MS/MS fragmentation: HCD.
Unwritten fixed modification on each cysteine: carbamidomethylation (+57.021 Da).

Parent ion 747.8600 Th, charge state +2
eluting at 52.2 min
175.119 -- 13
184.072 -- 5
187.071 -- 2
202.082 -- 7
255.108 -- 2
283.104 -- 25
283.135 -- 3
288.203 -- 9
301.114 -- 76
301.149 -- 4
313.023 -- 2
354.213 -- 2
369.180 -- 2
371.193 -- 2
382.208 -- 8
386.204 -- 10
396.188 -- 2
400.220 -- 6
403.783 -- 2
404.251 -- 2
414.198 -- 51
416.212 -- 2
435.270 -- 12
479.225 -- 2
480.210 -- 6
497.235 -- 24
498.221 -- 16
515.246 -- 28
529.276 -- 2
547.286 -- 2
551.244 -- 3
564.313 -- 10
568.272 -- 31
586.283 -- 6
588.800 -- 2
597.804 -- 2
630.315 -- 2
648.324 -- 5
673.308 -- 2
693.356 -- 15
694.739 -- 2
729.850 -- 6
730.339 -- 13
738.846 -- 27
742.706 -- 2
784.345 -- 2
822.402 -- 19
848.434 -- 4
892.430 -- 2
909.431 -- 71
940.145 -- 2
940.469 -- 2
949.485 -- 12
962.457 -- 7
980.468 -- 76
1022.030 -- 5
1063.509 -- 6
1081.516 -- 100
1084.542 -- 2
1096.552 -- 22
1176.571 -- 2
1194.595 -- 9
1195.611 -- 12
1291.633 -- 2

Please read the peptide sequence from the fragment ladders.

The precursor's neutral mass is 1493.705 Da, given m/z 747.8600 and charge 2+.

y series, C-terminal residue first, counted from water plus a proton (19.018):
y1 175.119: +156.101 = R
y2 288.203: +113.084 = L/I
y3 435.270: +147.067 = F
y4 564.313: +129.043 = E
y5 693.356: +129.043 = E
y6 822.402: +129.046 = E
y7 909.431: +87.029 = S
y8 980.468: +71.037 = A
y9 1081.516: +101.048 = T
y10 1194.595: +113.079 = L/I
From the last y ion up to MH+: 300.12 = tentatively H + Y, or N + W, order unknown

b-ion series, N-terminus onward, starting at 1.007 (a proton):
b ion 187.071: +186.064 = tentatively W, or A + D, or E + G, order unknown
b ion 301.114: +114.043 = N
b ion 414.198: +113.084 = L/I
b ion 515.246: +101.048 = T
b ion 586.283: +71.037 = A

These singly charged ions give only part of the sequence: [186.064]NLTASEEEFLR. Read L as L or I.

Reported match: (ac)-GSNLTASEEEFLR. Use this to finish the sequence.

186.064: (ac)-GS, 186.064 by calculation
Peptide mass: 1493.700 Da (calculated).

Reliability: 99%
Peak labels: [(1081.516, "y(9)+"), (301.114, "b(3)+"), (980.468, "y(8)+"), (909.431, "y(7)+"), (414.198, "b(4)+"), (568.272, "b(6)-H2O+"), (515.246, "b(5)+"), (738.846, "p-H2O++"), (283.104, "b(3)-H2O+"), (497.235, "b(5)-H2O+"), (822.402, "y(6)+"), (498.221, "b(5)-NH3+"), (693.356, "y(5)+"), (175.119, "y(1)+"), (435.270, "y(3)+"), (386.204, "a(4)+"), (564.313, "y(4)+"), (1194.595, "y(10)+"), (288.203, "y(2)+"), (202.082, "int SN"), (962.457, "y(8)-H2O+"), (1063.509, "y(9)-H2O+"), (400.220, "int NLTA"), (586.283, "b(6)+"), (184.072, "int SN-H2O"), (396.188, "b(4)-H2O+"), (187.071, "b(2)+"), (784.345, "b(8)-H2O+"), (416.212, "int SNLT"), (547.286, "y(4)-NH3+"), (597.804, "y(10)++"), (588.800, "y(10)-H2O++")]